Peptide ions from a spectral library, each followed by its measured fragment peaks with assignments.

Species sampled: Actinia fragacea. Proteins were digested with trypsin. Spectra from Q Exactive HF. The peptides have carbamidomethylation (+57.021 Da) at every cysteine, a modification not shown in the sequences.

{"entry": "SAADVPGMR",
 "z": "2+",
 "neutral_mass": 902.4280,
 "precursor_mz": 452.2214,
 "peaks": [[101.071, 137], [102.055, 121], [110.071, 279], [115.086, 97], [120.080, 156], [129.065, 113], [129.102, 510], [130.086, 212], [131.081, 802, "a2"], [133.042, 103], [136.061, 317], [136.075, 524], [141.065, 86, "b2-H2O"], [147.112, 301], [155.080, 81, "PG internal"], [157.133, 373], [158.092, 182, "y1-NH3"], [159.076, 865, "b2"], [169.060, 68], [173.128, 178], [175.118, 285, "y1"], [176.081, 60], [183.112, 130], [185.091, 93], [185.127, 153], [185.164, 70], [186.086, 104], [187.071, 62, "AD internal"], [200.138, 77], [201.123, 211], [215.138, 115], [216.133, 63], [221.102, 62], [230.112, 159, "b3"], [234.144, 248], [235.106, 59], [244.165, 137], [258.107, 85, "AAD internal"], [258.144, 77], [274.117, 97], [333.190, 59], [345.139, 221, "b4"], [347.227, 104], [363.179, 69, "y3"], [372.174, 69], [421.731, 75], [435.216, 61], [443.204, 206, "y4-NH3"], [460.231, 1000, "y4"], [489.263, 77], [491.259, 70], [507.218, 88], [559.299, 729, "y5"], [574.317, 84], [589.353, 115], [603.303, 71], [606.288, 121], [617.360, 90], [661.349, 220], [674.325, 345, "y6"], [676.335, 180], [718.390, 107], [745.361, 513, "y7"], [791.366, 259]]}
Estimated probability: 0.99

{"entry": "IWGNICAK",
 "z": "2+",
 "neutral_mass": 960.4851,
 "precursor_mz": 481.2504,
 "peaks": [[102.055, 74], [113.107, 61], [115.086, 49], [120.081, 150], [129.102, 349, "y1-H2O"], [130.065, 101], [130.086, 71, "y1-NH3"], [132.080, 117], [136.075, 88], [141.065, 181], [141.102, 806], [147.112, 155, "y1"], [159.076, 191], [159.091, 349, "immonium W"], [170.059, 107], [172.071, 70], [175.118, 83], [187.071, 192], [187.086, 123], [213.086, 64], [218.149, 70, "y2"], [226.118, 52], [227.153, 51], [229.638, 71], [232.074, 35], [233.164, 48], [245.076, 41], [257.159, 57], [272.174, 373, "a2"], [285.154, 119, "GNI internal"], [293.075, 97], [300.169, 119, "b2"], [302.180, 48], [316.112, 77], [322.138, 84], [333.190, 268], [358.148, 61, "WGN internal"], [378.178, 404, "y3"], [379.709, 108], [414.886, 43], [416.192, 157, "y7-NH3++"], [436.251, 116], [444.221, 90], [445.184, 37, "GNIC internal"], [458.270, 380], [462.231, 58], [470.570, 42], [491.261, 120, "y4"], [499.193, 42], [509.785, 94], [516.219, 41], [575.315, 81], [586.363, 105], [602.366, 40], [605.304, 85, "y5"], [621.827, 45], [646.353, 96], [662.325, 1000, "y6"], [734.346, 52], [758.411, 152], [775.395, 76], [848.404, 526, "y7"], [871.492, 52], [890.420, 46]]}
Estimated probability: 0.99

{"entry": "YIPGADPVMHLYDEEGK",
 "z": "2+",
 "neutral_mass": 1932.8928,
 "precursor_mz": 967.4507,
 "peaks": [[115.087, 34], [129.102, 51, "y1-H2O"], [130.086, 28, "y1-NH3"], [136.075, 135, "immonium Y"], [138.054, 24], [140.047, 25], [155.081, 47, "PG internal"], [175.118, 23], [194.416, 23], [197.128, 24, "PV internal"], [204.086, 28], [204.134, 119, "y2"], [210.205, 95], [217.082, 30], [226.118, 223, "PGA internal"], [235.891, 22], [249.159, 306, "a2"], [277.154, 84, "b2"], [325.185, 69], [333.175, 41, "y3"], [341.145, 678, "PGAD internal"], [346.123, 30], [444.204, 23, "y4-H2O"], [462.218, 62, "y4"], [537.264, 29, "PGADPV internal"], [561.753, 22], [577.244, 31, "y5"], [578.310, 31, "PVMHL internal"], [659.309, 118, "y11++"], [668.303, 43], [701.420, 25], [727.810, 25], [729.891, 24], [740.306, 111, "y6"], [765.828, 26], [768.373, 23], [780.849, 35, "y14++"], [805.359, 63], [820.367, 69, "y15-H2O++"], [829.377, 1000, "y15++"], [853.395, 104, "y7"], [856.396, 40], [886.423, 25], [918.442, 60], [973.449, 31], [985.444, 26], [990.453, 148, "y8"], [1081.510, 38, "b10"], [1114.482, 45], [1121.489, 90, "y9"], [1133.593, 194], [1134.595, 363], [1194.567, 27], [1196.533, 78], [1220.544, 30], [1233.664, 33], [1299.609, 29, "y11-H2O"], [1317.610, 457, "y11"], [1325.584, 38], [1432.630, 59, "y12"], [1454.609, 56], [1458.762, 45], [1560.684, 39, "y14"], [1657.747, 132, "y15"]]}
Estimated probability: 0.99

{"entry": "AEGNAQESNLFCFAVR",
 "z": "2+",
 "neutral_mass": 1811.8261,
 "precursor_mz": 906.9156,
 "peaks": [[102.055, 118, "immonium E"], [136.075, 99], [173.091, 122, "a2"], [175.118, 1000, "y1"], [201.086, 243, "b2"], [223.107, 205], [251.102, 308], [274.186, 110, "y2"], [286.150, 308], [345.222, 123, "y3"], [372.150, 130, "b4"], [380.144, 248], [398.164, 174], [401.178, 118], [426.161, 135, "b5-NH3"], [443.186, 207, "b5"], [475.224, 310], [492.291, 190, "y4"], [554.785, 102], [581.285, 94], [581.762, 86], [588.308, 122], [621.789, 133, "y10++"], [630.796, 328], [639.310, 117], [645.328, 172], [652.317, 349, "y5"], [655.297, 115], [661.324, 97], [689.354, 249], [717.367, 270], [717.871, 360], [727.284, 646], [760.277, 90], [799.390, 356, "y6"], [802.438, 159], [832.882, 87], [866.902, 123], [867.405, 272], [875.913, 483], [876.413, 621], [884.914, 570], [889.421, 138], [892.432, 124], [897.928, 517], [898.424, 648], [912.471, 198, "y7"], [1026.511, 102, "y8"], [1086.585, 775], [1096.513, 94, "y9-NH3"], [1113.547, 722, "y9"], [1124.510, 102], [1198.561, 111], [1225.578, 88, "y10-NH3"], [1242.584, 613, "y10"], [1260.586, 89], [1303.622, 201], [1353.614, 113, "y11-NH3"], [1370.650, 324, "y11"], [1441.679, 236, "y12"], [1442.684, 253, "y12 isotope"], [1610.779, 93], [1638.739, 104], [1639.756, 123]]}
Estimated probability: 0.90

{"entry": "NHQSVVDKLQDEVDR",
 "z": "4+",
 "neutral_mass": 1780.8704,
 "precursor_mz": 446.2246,
 "peaks": [[110.071, 88, "immonium H"], [116.071, 32], [120.081, 91], [129.102, 223], [130.065, 37], [130.086, 37], [136.075, 109], [147.113, 68], [149.023, 42], [149.045, 31], [157.133, 24], [159.091, 100], [159.112, 251], [167.055, 235], [168.054, 41], [169.052, 27], [170.060, 86], [171.149, 32], [175.118, 76, "y1"], [187.107, 46], [187.144, 75], [209.968, 56], [209.981, 30], [215.139, 54], [225.043, 25], [226.042, 25], [226.118, 37], [237.134, 36], [244.128, 24], [252.109, 77, "b2"], [290.146, 35, "y2"], [307.142, 31], [336.202, 61], [342.018, 44], [359.027, 411], [360.028, 1000], [361.025, 482], [380.167, 41, "b3"], [389.213, 38, "y3"], [406.211, 29, "y10+++"], [430.089, 125], [431.085, 89], [437.710, 31, "y7++"], [449.187, 45, "b4-H2O"], [456.280, 28], [467.197, 114, "b4"], [476.230, 87], [501.763, 29, "y8++"], [518.254, 39, "y4"], [535.253, 36], [550.769, 24, "y9-NH3++"], [559.276, 68, "y9++"], [607.341, 42], [608.810, 55, "y10++"], [633.283, 49, "y5"], [634.328, 70], [678.380, 80], [705.356, 52], [715.326, 72], [748.333, 26], [761.337, 90, "y6"], [814.391, 60], [874.422, 109, "y7"], [951.449, 29]]}
Estimated probability: 0.99